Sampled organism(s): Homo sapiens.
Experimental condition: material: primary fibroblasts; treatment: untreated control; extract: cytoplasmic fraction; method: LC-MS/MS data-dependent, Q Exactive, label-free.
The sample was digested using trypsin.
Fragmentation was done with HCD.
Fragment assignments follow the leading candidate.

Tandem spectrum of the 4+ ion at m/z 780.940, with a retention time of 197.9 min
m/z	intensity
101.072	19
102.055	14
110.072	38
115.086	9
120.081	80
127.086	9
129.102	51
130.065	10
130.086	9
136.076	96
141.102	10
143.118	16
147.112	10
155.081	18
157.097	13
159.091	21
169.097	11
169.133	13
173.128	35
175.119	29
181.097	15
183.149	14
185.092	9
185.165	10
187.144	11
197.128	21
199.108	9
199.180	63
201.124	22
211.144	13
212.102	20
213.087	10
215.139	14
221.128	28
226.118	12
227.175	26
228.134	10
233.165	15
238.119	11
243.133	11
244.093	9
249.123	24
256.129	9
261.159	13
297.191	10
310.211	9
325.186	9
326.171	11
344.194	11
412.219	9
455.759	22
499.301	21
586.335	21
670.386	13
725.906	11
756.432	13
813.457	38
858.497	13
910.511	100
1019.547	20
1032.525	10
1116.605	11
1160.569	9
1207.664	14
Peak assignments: immonium Q (101.07) | immonium E (102.06) | immonium H (110.07) | immonium F (120.08) | internal PG-CO (127.09) | immonium Y (136.08) | internal PG (155.08) | internal SP-CO (157.10) | internal VP-CO (169.13) | internal TV-CO (173.13) | y(1) (175.12) | internal PT-H2O (181.10) | internal PL-CO (183.15) | internal SP (185.09) | internal LT-CO (187.14) | internal VP (197.13) | internal PT (199.11) | a(2) (199.18) | internal TV (201.12) | internal PL (211.14) | internal PGG (212.10) | internal LT (215.14) | internal TF-CO (221.13) | b(2) (227.18) | internal VQ (228.13) | internal FL-CO (233.17) | internal LE (243.13) | internal TF (249.12) | internal FL (261.16) | b(3)-H2O (310.21) | internal PVQ (325.19) | internal SPVQ (412.22) | y(9)(2+) (455.76) | y(4) (499.30) | y(5) (586.34) | y(7) (756.43) | y(8) (813.46) | y(9) (910.51)
Peptide: ILTFLETYLASGHQKPLPTVPGGLSPVQR as its M+1 isotope
Probability correct: 0.90
Molecular formula: C144H231N37O40; Calculated mass: 3118.7179 Da; Protein match: T-complex protein 11-like protein 1 (TCP11L1, Q9NUJ3); Residues: 446-474; Taxon: Homo sapiens; Measured neutral mass: 3119.731 Da (M+1 peak); Residues whose order the peaks leave open: T3-V20, G23-L24, P26-Q28